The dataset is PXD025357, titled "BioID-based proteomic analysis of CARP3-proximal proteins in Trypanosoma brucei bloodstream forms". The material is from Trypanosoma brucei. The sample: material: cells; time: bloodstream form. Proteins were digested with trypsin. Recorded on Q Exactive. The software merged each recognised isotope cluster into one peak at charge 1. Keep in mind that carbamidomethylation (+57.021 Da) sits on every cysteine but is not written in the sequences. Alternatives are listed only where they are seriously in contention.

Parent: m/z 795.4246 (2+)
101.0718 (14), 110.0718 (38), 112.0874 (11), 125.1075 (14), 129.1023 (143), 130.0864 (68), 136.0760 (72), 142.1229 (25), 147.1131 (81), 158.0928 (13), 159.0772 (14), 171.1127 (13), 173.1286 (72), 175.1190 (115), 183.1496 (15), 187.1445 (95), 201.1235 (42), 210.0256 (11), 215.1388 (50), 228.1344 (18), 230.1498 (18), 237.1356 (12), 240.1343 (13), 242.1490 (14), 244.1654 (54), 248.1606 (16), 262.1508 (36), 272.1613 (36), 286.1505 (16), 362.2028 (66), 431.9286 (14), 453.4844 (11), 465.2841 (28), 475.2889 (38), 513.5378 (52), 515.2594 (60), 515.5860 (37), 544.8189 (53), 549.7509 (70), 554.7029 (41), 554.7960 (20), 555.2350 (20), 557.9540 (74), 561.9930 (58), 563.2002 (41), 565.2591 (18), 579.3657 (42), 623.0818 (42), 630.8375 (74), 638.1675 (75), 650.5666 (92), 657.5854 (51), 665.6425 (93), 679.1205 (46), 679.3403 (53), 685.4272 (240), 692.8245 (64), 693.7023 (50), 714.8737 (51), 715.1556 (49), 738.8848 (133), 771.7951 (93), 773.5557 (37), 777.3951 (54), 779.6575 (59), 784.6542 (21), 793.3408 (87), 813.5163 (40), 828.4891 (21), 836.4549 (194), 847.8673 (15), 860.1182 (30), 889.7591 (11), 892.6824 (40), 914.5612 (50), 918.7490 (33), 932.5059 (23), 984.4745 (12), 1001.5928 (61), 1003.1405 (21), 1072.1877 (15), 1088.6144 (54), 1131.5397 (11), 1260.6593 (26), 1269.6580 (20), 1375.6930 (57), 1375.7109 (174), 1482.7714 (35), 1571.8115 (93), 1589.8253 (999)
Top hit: LTDGDSSTKPLLGGTK
Assignment confidence: 99%
Elemental formula: C67H116N18O26; Mass error: +2.4 ppm; Bond coverage: 12 of 15; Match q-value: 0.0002; Precursor neutral mass: 1588.835 Da; Order taken from the database: G4-D5, P10-L11
Peaks accounted for:
685.4272	y7
1375.7109	y14
129.1023	y1-H2O
738.8848	y15^2
187.1445	a2
147.1131	y1
630.8375	y13^2
130.0864	y1-NH3
362.2028	y4
1001.5928	y10
1088.6144	y11
679.3403	y14-H2O^2
544.8189	y11^2
215.1388	b2
914.5612	y9
813.5163	y8
475.2889	y5
1260.6593	y13
230.1498	y2-H2O
228.1344	internal LGG
248.1606	y2
984.4745	b10-H2O